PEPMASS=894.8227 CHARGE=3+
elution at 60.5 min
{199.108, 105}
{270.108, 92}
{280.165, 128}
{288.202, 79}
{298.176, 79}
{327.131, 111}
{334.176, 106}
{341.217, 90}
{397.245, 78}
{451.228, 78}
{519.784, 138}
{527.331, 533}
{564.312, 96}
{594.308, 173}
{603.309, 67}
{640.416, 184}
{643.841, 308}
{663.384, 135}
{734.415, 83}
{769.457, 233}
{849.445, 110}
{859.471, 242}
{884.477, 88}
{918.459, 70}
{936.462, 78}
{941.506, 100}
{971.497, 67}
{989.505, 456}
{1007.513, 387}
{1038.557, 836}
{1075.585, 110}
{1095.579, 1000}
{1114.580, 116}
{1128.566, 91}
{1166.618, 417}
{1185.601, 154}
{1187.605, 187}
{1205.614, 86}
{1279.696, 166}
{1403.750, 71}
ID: ELAHIVADSAPTVVLAGPGDELPAALR
Conf.: 0.99
Monoisotopic mass: 2681.4388 Da; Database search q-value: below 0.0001; Precursor neutral mass: 2681.446 Da; Order not shown by the fragments: E1-H4, P11-T12, P23-A25, L26-R27
Peak assignments:
ion	m/z
y11+	1095.579
y10+	1038.557
y5+	527.331
b10-H2O+	989.505
y12+	1166.618
b10+	1007.513
b13-H2O++	643.841
y7+	769.457
b12-H2O+	1187.605
y6+	640.416
b12-H2O++	594.308
y13+	1279.696
y10++	519.784
b6+	663.384
int. PTV-H2O	280.165
int. GPGD	327.131
b8+	849.445
int. PT	199.108
y9+	941.506
b5+	564.312
int. PGD	270.108
int. VLAG	341.217
y8+	884.477
b12+	1205.614
b7+	734.415
int. PTV	298.176
y2+	288.202
b4+	451.228
int. PTVV	397.245
b9+	936.462
b14+	1403.750
b9-H2O+	918.459
b12++	603.309

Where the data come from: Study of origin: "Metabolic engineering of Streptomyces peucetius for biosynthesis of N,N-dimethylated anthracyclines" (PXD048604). The sample was obtained from Streptomyces peucetius subsp. caesius. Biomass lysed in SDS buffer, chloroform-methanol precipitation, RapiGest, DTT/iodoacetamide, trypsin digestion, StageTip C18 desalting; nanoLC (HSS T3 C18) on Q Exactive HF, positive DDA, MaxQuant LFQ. enzyme=trypsin. Measured on Q Exactive HF (HCD).